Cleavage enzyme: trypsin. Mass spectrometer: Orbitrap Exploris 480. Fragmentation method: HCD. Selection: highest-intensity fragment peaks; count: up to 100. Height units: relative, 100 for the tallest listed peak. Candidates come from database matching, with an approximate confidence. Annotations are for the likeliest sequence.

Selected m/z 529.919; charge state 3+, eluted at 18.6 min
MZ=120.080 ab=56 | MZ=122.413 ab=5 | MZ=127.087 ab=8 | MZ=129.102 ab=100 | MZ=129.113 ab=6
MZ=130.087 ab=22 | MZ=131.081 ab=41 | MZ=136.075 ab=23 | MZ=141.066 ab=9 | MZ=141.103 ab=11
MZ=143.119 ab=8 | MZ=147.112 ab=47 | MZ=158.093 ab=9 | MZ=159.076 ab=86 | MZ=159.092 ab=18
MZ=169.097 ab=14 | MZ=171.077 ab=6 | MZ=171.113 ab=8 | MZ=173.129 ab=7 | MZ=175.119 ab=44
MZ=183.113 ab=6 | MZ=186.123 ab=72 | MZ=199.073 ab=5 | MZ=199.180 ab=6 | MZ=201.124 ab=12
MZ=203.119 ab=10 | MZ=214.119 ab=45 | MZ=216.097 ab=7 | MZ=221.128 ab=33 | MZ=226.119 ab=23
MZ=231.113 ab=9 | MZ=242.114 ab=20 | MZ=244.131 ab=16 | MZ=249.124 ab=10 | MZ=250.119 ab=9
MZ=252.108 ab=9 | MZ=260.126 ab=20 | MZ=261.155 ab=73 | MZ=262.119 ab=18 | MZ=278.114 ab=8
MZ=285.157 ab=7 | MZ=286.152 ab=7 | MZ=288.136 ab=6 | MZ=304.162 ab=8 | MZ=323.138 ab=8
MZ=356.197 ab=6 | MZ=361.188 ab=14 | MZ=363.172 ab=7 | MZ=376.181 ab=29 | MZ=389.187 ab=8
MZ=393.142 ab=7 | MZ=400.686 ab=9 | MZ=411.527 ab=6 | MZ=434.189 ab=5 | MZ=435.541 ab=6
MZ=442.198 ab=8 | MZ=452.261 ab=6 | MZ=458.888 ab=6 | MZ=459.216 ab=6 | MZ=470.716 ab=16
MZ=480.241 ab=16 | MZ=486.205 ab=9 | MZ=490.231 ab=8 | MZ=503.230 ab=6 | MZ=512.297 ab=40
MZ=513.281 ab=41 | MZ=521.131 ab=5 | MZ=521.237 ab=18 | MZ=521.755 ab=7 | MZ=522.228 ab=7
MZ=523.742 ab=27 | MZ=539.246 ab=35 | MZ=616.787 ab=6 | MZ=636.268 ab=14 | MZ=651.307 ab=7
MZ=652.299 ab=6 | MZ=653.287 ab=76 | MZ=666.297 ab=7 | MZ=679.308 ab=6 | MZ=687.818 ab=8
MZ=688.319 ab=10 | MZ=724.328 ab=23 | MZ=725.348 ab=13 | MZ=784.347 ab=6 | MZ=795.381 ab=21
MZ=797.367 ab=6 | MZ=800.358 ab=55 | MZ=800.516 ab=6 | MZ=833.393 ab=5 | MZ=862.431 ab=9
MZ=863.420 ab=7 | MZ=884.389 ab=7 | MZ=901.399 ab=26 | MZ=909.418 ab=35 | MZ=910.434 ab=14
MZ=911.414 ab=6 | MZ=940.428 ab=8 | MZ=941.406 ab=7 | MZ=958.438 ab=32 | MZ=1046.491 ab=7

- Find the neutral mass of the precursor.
  Computed: 1586.735 Da. Method: (m/z − 1.00728) × 3.

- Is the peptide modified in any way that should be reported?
  None to report.

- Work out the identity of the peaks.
  Imm-R 129.11, y(1)-NH3 158.09, Imm-W 159.09, y(1) 175.12, a(2) 186.12, b(2) 214.12, b(3) 285.16, b(4) 356.20, y(7)-H2O++ 389.19, y(4) 490.23, y(9)++ 523.74, y(10)++ 616.79, y(11)++ 652.30, y(12)-NH3++ 679.31, y(12)++ 687.82, y(12)++ isotope 688.32, y(6) 724.33, y(7) 795.38, y(8) 909.42, y(9) 1046.49

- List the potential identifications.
  - NVAAWHNAPHAEDR (98%)
Another precursor seems to contribute: TGTFNYDNK/2 at m/z 530.24, with y(1) 147.11, b(2) 159.08, b(3) 260.13, y(2) 261.16, y(3) 376.18, b(5) 521.24, y(4) 539.25, y(5) 653.29, y(6) 800.36